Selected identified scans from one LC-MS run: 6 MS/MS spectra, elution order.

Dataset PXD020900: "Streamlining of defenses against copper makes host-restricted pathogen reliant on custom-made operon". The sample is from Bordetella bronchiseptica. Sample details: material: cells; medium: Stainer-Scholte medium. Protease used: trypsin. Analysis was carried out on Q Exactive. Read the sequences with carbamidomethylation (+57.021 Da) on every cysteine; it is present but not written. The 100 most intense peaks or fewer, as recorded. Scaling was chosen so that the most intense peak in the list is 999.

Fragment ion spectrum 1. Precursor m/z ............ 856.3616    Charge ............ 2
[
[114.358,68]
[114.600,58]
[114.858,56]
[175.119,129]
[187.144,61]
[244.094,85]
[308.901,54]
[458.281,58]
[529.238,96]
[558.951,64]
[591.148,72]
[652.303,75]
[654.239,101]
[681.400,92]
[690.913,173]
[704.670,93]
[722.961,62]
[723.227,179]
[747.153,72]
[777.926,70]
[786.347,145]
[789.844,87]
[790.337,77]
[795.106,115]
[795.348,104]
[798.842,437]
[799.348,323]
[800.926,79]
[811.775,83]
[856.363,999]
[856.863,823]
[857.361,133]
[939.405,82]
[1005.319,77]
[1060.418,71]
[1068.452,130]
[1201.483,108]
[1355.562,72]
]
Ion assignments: prec++ 856.363, prec++ 13C 856.863, y13++ 798.842, y13++ 13C 799.348, prec++ 13C2 857.361, y9+ 1068.452, y1+ 175.119, b4+ 529.238, y13-H2O++ 789.844, b2+ 244.094, y8+ 939.405, y5+ 652.303, b9+ 1060.418
Sequences that fit: {"DQREDESAEQYGER": "firm"}
Molecular formula: C67H102N22O31 | Error: +0.3 ppm | Organism: Bordetella bronchiseptica | Measured neutral mass: 1710.709 Da

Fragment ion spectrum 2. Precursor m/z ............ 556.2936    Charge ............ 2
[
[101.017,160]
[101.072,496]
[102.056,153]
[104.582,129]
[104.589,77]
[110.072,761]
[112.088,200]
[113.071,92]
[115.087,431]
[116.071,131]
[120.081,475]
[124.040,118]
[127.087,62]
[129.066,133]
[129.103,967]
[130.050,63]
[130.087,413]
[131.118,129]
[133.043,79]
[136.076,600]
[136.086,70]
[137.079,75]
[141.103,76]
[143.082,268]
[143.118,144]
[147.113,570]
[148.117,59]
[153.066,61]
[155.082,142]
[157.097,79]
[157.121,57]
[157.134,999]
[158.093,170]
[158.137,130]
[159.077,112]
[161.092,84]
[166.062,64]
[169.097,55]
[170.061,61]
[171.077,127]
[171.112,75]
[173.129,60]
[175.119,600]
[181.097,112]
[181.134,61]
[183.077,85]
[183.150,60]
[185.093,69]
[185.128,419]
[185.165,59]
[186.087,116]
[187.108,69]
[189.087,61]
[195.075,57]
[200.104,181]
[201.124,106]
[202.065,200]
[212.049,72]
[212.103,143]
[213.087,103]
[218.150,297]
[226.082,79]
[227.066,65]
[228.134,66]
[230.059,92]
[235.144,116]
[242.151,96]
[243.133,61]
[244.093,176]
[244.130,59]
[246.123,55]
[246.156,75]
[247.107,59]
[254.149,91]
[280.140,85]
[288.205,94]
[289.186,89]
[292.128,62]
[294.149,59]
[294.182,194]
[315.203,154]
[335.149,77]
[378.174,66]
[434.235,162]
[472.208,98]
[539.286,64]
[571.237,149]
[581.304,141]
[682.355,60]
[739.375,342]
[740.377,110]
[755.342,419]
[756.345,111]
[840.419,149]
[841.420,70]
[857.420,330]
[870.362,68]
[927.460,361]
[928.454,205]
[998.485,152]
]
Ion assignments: a2+ 157.134, y1+ 175.119, imm F 120.081, b2+ 185.128, y9+ 927.460, y7+ 739.375, imm R-NH3 112.088, y1-NH3+ 158.093, y4+ 434.235, y10+ 998.485, y8+ 840.419, y5+ 581.304, a2+ 13C 158.137, y7+ 13C 740.377, b3-H2O+ 254.149, y2+ 246.156, y8+ 13C 841.420, y6+ 682.355
Sequences that fit: {"LASTGTFSTAR": "firm"}
Molecular formula: C47H78N14O17 | Error: +5.1 ppm | Organism: Bordetella bronchiseptica | Measured neutral mass: 1110.573 Da

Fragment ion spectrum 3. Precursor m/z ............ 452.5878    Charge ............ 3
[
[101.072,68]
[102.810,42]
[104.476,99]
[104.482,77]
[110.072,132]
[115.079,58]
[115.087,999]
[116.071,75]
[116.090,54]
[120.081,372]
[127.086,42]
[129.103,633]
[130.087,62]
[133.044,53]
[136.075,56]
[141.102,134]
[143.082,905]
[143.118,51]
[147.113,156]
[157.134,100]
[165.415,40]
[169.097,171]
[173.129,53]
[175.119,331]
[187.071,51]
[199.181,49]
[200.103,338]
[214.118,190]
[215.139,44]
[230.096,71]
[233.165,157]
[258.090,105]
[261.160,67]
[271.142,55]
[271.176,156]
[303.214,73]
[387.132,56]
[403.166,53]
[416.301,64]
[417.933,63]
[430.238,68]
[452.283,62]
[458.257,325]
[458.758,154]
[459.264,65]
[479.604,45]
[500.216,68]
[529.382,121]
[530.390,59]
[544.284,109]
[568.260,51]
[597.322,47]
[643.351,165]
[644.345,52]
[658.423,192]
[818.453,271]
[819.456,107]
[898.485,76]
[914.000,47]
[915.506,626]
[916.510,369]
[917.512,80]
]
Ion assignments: a2+ 115.087, b2+ 143.082, y7+ 915.506, y7+ 13C 916.510, internal AAG 200.103, y1+ 175.119, y7++ 458.257, y6+ 818.453, y5+ 658.423, b3+ 214.118, y7++ 13C 458.758, y4+ 529.382, y6+ 13C 819.456, internal PC 258.090, y7+ 13C2 917.512, y7-NH3+ 898.485, y2+ 303.214, internal PC-CO 230.096, internal PCEL 500.216, y7++ 13C2 459.264, y3+ 416.301, y4+ 13C 530.390, internal PCE 387.132, internal AAAG 271.142, a2+ 13C 116.090, internal CEL 403.166, imm C(cam) 133.044
Sequences that fit: {"AAAAGVPCELLKR": "firm"}
Molecular formula: C58H102N18O17S | Error: +1.8 ppm | Organism: Bordetella bronchiseptica | Measured neutral mass: 1354.742 Da

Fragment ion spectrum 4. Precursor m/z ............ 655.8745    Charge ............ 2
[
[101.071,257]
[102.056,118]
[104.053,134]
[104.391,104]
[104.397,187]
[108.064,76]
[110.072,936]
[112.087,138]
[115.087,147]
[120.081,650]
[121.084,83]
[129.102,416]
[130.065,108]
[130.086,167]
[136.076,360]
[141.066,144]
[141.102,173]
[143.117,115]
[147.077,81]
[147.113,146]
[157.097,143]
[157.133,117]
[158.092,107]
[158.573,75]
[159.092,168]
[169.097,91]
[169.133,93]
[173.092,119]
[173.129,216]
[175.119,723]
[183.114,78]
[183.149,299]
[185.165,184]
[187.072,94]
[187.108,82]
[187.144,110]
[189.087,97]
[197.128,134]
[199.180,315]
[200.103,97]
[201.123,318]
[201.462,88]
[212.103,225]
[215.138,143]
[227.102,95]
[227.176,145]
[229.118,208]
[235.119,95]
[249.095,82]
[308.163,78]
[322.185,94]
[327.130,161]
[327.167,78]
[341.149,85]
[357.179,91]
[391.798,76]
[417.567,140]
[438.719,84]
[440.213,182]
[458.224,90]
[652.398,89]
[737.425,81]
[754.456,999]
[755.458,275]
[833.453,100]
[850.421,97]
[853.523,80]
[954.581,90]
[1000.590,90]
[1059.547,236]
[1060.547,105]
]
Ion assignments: y8+ 754.456, y1+ 175.119, a2+ 201.123, y8+ 13C 755.458, imm Q 101.071, b2+ 229.118, b4-H2O+ 440.213, imm R-NH3 112.087, y1-NH3+ 158.092, internal GAA 200.103, b3+ 357.179, b4+ 458.224, y10+ 954.581, y8-NH3+ 737.425, y9+ 853.523
Sequences that fit: {"LDQTVPIGAAGLR": "good"}
Molecular formula: C57H99N17O18 | Error: -0.7 ppm | Organism: Bordetella bronchiseptica | Measured neutral mass: 1309.734 Da

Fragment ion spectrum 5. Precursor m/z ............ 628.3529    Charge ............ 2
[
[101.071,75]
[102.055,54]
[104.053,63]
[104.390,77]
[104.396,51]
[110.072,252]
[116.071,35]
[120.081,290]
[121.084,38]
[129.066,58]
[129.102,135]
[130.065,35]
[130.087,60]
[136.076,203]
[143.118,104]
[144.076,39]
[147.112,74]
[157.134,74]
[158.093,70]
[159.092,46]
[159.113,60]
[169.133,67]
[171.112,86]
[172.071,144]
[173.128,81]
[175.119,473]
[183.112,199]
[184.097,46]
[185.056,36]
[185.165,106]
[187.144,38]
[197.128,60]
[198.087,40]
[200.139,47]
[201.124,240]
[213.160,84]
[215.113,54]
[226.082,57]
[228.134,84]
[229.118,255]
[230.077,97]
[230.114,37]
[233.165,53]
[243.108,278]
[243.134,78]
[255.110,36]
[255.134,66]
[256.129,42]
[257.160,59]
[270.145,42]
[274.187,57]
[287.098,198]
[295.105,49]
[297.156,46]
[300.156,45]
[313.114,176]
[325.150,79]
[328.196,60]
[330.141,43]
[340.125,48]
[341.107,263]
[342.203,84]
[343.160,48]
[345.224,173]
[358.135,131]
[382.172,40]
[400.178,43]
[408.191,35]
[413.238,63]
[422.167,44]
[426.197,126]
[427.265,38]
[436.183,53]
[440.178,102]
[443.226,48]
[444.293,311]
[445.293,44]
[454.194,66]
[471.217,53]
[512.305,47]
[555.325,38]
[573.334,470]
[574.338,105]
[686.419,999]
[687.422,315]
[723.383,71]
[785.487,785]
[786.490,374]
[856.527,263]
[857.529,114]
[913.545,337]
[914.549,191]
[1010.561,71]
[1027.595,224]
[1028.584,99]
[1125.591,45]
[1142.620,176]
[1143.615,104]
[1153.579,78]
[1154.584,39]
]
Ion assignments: y6+ 686.419, y7+ 785.487, y1+ 175.119, y5+ 573.334, y7+ 13C 786.490, y9+ 913.545, y6+ 13C 687.422, y4+ 444.293, internal NGA 243.108, y8+ 856.527, b2+ 229.118, a2+ 201.124, y10+ 1027.595, internal DNG 287.098, y9+ 13C 914.549, y11+ 1142.620, y3+ 345.224, internal NG 172.071, internal DNGA 358.135, y8+ 13C 857.529, internal VI-CO 185.165, y5+ 13C 574.338, internal AV-CO 143.118, y11+ 13C 1143.615, internal DN 230.077, internal AV 171.112, internal VIE 342.203, internal VI 213.160, internal GAV 228.134, b3-H2O+ 325.150, internal IE 243.134, internal GA-CO 101.071, y10-NH3+ 1010.561, y1-NH3+ 158.093, b5-NH3+ 454.194, internal AVIE 413.238, y3-NH3+ 328.196, y2-NH3+ 257.160, internal GA 129.066, y2+ 274.187, imm E 102.055, b5+ 471.217, a5+ 443.226, b3+ 343.160, internal EVA 300.156, y11-NH3+ 1125.591, y4+ 13C 445.293, b4+ 400.178, b4-H2O+ 382.172, internal NG-CO 144.076, y5-H2O+ 555.325, y4-NH3+ 427.265
Sequences that fit: {"LDNGAVIEVAVR": "firm"}
Molecular formula: C54H94N16O18 | Error: -1.6 ppm | Organism: Bordetella bronchiseptica | Measured neutral mass: 1254.691 Da

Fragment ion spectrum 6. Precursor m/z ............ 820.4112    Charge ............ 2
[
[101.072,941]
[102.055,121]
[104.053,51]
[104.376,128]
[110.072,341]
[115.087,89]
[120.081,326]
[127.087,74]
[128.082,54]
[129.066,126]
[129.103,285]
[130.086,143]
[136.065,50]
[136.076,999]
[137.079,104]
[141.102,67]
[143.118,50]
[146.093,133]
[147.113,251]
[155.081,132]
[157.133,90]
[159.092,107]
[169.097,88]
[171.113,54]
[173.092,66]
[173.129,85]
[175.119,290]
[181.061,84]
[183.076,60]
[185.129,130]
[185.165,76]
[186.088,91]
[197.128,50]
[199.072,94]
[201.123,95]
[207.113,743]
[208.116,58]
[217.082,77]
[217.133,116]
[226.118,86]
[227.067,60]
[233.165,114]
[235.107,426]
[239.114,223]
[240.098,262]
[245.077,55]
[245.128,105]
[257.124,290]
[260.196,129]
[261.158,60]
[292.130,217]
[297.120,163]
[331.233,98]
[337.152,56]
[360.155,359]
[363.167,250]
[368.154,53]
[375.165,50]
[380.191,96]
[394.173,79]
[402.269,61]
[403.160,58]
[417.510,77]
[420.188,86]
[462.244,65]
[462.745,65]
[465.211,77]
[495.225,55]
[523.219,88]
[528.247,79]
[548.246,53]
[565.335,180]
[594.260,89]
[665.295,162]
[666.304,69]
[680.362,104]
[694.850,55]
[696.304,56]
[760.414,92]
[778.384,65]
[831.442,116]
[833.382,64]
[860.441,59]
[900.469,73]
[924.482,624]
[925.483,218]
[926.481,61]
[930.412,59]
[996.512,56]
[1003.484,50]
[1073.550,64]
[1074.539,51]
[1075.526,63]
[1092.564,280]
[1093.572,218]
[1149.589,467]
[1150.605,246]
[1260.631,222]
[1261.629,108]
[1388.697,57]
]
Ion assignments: imm Y 136.076, imm Q 101.072, a2+ 207.113, y8+ 924.482, y11+ 1149.589, b2+ 235.107, internal PFD 360.155, imm F 120.081, y1-H2O+ 129.103, y10+ 1092.564, y1+ 147.113, b3+ 363.167, y12-NH3+ 1260.631, y8+ 13C 925.483, y10+ 13C 1093.572, y5+ 565.335, internal PFDYAA 665.295, y1-NH3+ 130.086, y2+ 260.196, y12-NH3+ 13C 1261.629, y6+ 680.362, imm Y 13C 137.079, y3+ 331.233, internal PFDY 523.219, internal GPA 226.118, internal YQQ 420.188, internal PAPFD 528.247, internal PFDYAA 13C 666.304, y8++ 462.745, y8+ 13C2 926.481, y4+ 402.269, a2+ 13C 208.116, y13-NH3+ 1388.697, y13-NH3++ 694.850, b5+ 548.246
Sequences that fit: {"AYQQGPAPFDYAALK": "firm"}
Molecular formula: C77H110N18O22 | Error: +2.2 ppm | Organism: Bordetella bronchiseptica | Measured neutral mass: 1638.808 Da